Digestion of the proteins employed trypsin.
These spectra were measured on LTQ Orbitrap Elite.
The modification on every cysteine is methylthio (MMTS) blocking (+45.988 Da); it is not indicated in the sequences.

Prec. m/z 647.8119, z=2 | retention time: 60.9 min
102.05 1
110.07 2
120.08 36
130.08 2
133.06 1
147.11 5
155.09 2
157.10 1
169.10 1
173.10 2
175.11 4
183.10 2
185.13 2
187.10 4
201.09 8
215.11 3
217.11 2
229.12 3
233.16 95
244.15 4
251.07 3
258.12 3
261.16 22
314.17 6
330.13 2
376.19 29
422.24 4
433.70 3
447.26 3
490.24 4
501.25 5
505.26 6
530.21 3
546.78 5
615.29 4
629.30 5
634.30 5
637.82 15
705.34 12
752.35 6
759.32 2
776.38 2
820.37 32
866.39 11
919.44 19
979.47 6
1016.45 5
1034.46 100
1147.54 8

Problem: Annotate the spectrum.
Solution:
102.05: E immonium
120.08: F immonium
130.08: y1-NH3
147.11: y1
229.12: internal ID
233.16: a2
261.16: b2
330.13: internal DVD
376.19: b3
505.26: y4
634.30: y5
705.34: y6
820.37: y7
919.44: y8
1016.45: y9-H2O
1034.46: y9
1147.54: y10

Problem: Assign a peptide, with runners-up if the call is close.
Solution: FIDVDAEQTEK [99%]